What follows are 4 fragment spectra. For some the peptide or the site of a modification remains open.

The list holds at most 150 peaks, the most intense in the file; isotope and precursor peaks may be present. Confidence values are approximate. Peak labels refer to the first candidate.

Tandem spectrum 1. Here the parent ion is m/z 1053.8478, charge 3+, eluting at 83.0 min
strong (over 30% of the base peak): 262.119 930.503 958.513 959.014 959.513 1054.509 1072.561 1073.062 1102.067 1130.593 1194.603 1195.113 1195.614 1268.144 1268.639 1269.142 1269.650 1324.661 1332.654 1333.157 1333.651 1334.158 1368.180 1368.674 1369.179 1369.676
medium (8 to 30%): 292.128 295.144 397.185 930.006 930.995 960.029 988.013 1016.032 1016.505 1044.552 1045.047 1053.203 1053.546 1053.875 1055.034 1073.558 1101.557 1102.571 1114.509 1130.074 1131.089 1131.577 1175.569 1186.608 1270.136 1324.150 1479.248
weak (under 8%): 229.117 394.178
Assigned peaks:
y17^2 958.513
y18^2 1016.032
y19^2 1072.561
y20^2 1130.074
y21^2 1194.603
y22^2 1268.144
y23^2 1332.654
y24^2 1368.180
b3 262.119
y9-NH3 1114.509
y23-NH3^2 1324.150
internal-DL 229.117
internal-GYA 292.128
y17^2 iso1 959.014
y17^2 iso2 959.513
y19^2 iso1 1073.062
y19^2 iso2 1073.558
y21^2 iso1 1195.113
y21^2 iso2 1195.614
y22^2 iso1 1268.639
y22^2 iso2 1269.142
y22^2 iso3 1269.650
y23-NH3^2 iso1 1324.661
y23^2 iso1 1333.157
y23^2 iso2 1333.651
y23^2 iso3 1334.158
y24^2 iso1 1368.674
y24^2 iso2 1369.179
y24^2 iso3 1369.676
Top hit: GFGYAEFEDLDSLLSALSLNE(cam)ESLGNRR (15%) or GFGYAEFEDLDSLLSALSLNEE(cam)SLGNRR (15%)
The site of the modification is ambiguous.

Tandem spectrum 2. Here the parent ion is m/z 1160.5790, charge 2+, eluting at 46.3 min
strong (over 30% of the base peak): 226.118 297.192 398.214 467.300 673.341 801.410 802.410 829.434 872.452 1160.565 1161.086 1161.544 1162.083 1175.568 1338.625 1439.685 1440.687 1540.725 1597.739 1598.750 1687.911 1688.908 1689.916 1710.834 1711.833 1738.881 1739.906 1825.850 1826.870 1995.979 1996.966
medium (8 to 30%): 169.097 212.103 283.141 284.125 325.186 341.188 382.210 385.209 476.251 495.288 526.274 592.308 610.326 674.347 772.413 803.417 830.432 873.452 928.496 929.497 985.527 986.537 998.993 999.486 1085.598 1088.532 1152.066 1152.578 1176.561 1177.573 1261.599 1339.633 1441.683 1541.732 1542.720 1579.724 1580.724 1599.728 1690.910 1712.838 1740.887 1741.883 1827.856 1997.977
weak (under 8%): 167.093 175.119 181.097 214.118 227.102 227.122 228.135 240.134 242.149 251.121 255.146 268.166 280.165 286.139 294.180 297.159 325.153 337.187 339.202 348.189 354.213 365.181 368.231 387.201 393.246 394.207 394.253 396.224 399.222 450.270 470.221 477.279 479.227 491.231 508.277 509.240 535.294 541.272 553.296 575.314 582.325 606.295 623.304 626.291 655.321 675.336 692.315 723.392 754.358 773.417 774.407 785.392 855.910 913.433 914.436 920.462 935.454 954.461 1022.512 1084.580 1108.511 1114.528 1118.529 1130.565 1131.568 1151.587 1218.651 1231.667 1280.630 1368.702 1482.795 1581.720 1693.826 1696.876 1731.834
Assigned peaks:
y3 398.214
y4 526.274
y5 673.341
y6 772.413
y7 829.434
y8 928.496
y9 1088.532
y10 1175.568
y11 1338.625
y12 1439.685
y13 1540.725
y14 1597.739
y15 1710.834
y15^2 855.910
y16 1825.850
y16^2 913.433
y18 1995.979
b3 226.118
b4 325.186
b5 382.210
b6 495.288
b7 610.326
b8 723.392
y4-NH3 509.240
y14-H2O 1579.724
y14-NH3 1580.724
y15-NH3 1693.826
b6-H2O 477.279
b7-H2O 592.308
a4 297.192
a5 354.213
a6 467.300
a7 582.325
precursor-H2O^2 1151.587
precursor-NH3^2 1152.066
internal-PA 169.097
internal-AVG 228.135
internal-PAV 268.166
internal-GID 286.139
internal-VGID 385.209
internal-GIDL 399.222
internal-PAVGID 553.296
b3 iso1 227.122
y5 iso1 674.347
y6 iso1 773.417
y7 iso1 830.432
y8 iso1 929.497
y11 iso1 1339.633
y12 iso1 1440.687
y12 iso2 1441.683
y13 iso1 1541.732
y14-NH3 iso1 1581.720
y14 iso1 1598.750
y15 iso1 1711.833
y15 iso2 1712.838
Top hit: GPAVGIDLGTTYSC(cam)VGVFQH(cam)GK (70%)

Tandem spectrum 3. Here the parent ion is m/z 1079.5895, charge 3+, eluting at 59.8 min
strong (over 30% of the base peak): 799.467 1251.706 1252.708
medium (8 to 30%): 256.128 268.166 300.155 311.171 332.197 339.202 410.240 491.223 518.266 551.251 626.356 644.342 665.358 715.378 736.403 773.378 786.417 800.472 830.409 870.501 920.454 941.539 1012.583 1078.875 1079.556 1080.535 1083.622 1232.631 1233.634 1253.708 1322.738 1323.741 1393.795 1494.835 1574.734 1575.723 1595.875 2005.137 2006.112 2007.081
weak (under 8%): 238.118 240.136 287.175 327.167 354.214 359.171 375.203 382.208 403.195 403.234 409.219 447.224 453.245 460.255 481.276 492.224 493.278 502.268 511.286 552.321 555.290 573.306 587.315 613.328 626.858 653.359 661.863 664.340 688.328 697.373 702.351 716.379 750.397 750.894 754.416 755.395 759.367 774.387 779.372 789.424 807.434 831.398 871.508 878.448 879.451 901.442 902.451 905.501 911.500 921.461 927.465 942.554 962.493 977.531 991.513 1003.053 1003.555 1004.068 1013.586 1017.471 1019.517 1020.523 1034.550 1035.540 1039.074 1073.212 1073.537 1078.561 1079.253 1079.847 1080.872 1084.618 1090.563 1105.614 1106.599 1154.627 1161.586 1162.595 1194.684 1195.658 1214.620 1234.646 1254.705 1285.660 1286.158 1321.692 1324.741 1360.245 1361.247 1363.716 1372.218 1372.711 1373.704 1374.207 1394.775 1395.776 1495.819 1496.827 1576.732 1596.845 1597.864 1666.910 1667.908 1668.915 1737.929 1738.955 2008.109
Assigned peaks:
y7 799.467
y8 870.501
y9 941.539
y10 1012.583
y11 1083.622
y13 1251.706
y13^2 626.356
y14 1322.738
y14^2 661.863
y15 1393.795
y16 1494.835
y17 1595.875
y18 1666.910
y19 1737.929
y22 2005.137
y22^2 1003.053
y30^2 1360.245
b3 332.197
b4 403.234
b5 518.266
b7 702.351
b8 773.378
b9 920.454
b10 1019.517
b11 1090.563
b12 1161.586
b13 1232.631
y14-NH3^2 653.359
y17-H2O^2 789.424
b13-H2O 1214.620
internal-PSA-H2O 238.118
internal-AAP 240.136
internal-PSA 256.128
internal-APV 268.166
internal-LAD 300.155
internal-AAAP 311.171
internal-AAPV 339.202
internal-PAK(cam) 354.214
internal-PAAAA 382.208
internal-PSAF 403.195
internal-PVAAA 410.240
internal-FLAD 447.224
internal-PAAAAA 453.245
internal-PSAFV 502.268
internal-PVAAAT 511.286
internal-PSAFVA 573.306
y13^2 iso1 626.858
b8 iso1 774.387
y7 iso1 800.472
y8 iso1 871.508
b9 iso1 921.461
y22^2 iso1 1003.555
y10 iso1 1013.586
b10 iso1 1020.523
y11 iso1 1084.618
b12 iso1 1162.595
b13 iso1 1233.634
b13 iso2 1234.646
y13 iso1 1252.708
y13 iso2 1253.708
y13 iso3 1254.705
y14 iso1 1323.741
y14 iso2 1324.741
y18 iso1 1667.908
y18 iso2 1668.915
Top hit: AFLADPSAFVAAAPVAAATTAAPAAAAAPAK(cam)VEAK (50%) or AFLADPSAFVAAAPVAAATTAAPAAAAAPAKVE(cam)AK (15%)
The site of the modification is ambiguous.

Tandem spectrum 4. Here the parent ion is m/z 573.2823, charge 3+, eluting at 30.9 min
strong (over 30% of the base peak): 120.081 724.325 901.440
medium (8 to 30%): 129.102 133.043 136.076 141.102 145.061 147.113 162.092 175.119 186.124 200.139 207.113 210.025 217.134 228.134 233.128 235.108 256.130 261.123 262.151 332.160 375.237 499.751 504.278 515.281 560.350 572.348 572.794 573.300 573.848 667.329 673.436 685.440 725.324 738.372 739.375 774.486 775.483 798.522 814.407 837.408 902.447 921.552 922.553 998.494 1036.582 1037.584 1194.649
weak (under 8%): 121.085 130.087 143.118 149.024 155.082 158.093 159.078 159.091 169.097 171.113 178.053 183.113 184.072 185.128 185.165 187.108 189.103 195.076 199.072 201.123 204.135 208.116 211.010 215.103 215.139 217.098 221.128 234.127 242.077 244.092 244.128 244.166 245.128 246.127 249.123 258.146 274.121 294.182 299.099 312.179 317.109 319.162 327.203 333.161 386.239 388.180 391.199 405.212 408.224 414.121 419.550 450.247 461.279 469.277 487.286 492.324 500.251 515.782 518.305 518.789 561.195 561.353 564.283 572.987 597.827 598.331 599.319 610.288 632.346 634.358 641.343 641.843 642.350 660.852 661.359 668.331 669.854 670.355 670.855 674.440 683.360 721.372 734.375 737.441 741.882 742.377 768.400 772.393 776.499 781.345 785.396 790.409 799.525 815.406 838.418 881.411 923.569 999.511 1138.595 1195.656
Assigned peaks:
y1 147.113
y2 294.182
y3 408.224
y5 610.288
y7 724.325
y8 837.408
b1 145.061
b3 386.239
b4 487.286
b5 634.358
b7 881.411
y1-H2O 129.102
y1-NH3 130.087
y3-NH3 391.199
b2-NH3 256.130
b4-H2O 469.277
internal-LGG 228.134
internal-SDN-H2O 299.099
internal-SDN 317.109
immonium F 120.081
immonium C(cam) 133.043
immonium F iso1 121.085
y7 iso1 725.324
y8 iso1 838.418
Top hit: (cam)-SKLTFSC(cam)LGGSDNFK (80%) or SK(cam)LTFSC(cam)LGGSDNFK (10%)
The site of the modification is ambiguous.

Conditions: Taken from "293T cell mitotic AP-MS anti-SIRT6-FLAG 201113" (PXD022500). The origin of the sample is Homo sapiens. Experimental condition: strain: HEK293T; material: cells; treatment: paclitaxel (mitotic arrest); time: mitosis; medium: DMEM with 10% fetal bovine serum; extract: anti-FLAG immunoprecipitation, in-gel digest. Proteins were digested with trypsin. Instrument and fragmentation method: Q Exactive HF, HCD.